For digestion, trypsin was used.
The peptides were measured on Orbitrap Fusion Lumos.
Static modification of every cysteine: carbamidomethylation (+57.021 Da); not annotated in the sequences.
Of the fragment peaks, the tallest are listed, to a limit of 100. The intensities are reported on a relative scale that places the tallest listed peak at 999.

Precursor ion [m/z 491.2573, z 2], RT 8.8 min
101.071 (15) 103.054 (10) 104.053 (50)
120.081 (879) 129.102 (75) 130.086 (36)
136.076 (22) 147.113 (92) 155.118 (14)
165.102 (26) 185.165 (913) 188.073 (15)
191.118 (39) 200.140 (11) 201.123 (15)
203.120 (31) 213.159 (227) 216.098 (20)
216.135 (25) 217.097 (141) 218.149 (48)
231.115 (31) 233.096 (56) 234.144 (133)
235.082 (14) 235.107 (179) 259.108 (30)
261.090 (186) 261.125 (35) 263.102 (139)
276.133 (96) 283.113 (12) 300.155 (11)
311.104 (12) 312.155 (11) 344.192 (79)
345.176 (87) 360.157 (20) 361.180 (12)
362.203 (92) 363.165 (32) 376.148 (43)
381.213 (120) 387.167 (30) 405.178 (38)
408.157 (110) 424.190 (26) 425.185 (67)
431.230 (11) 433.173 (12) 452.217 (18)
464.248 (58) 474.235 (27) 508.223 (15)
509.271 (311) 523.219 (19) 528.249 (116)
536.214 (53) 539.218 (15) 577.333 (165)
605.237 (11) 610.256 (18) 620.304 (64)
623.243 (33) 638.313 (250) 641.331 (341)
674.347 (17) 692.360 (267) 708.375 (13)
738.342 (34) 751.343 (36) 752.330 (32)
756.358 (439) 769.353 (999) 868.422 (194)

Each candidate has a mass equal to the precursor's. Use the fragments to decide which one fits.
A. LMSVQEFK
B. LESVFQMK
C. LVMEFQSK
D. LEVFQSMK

C (LVMEFQSK). Matched ions (b and y): 3 for A, 2 for B, 9 for C and 2 for D.

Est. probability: 99%
Identified fragments: y6 = 769.353, a2 = 185.165, immonium F = 120.081, y4 = 509.271, y5 = 638.313, b2 = 213.159, y7 = 868.422, int. ME = 261.090, y2 = 234.144, int. MEF = 408.157, int. FQ = 276.133, y1 = 147.113, y3 = 362.203, y3-NH3 = 345.176, y3-H2O = 344.192, y1-H2O = 129.102, b5 = 620.304, int. ME-CO = 233.096, int. MEFQ = 536.214, immonium M = 104.053, int. EFQ = 405.178, y6-H2O = 751.343, y1-NH3 = 130.086, y6-NH3 = 752.330, int. FQS = 363.165, int. VM = 231.115, int. VM-CO = 203.120, int. EFQ-H2O = 387.167, y2-H2O = 216.135, int. VME = 360.157, int. QS = 216.098, immonium Q = 101.071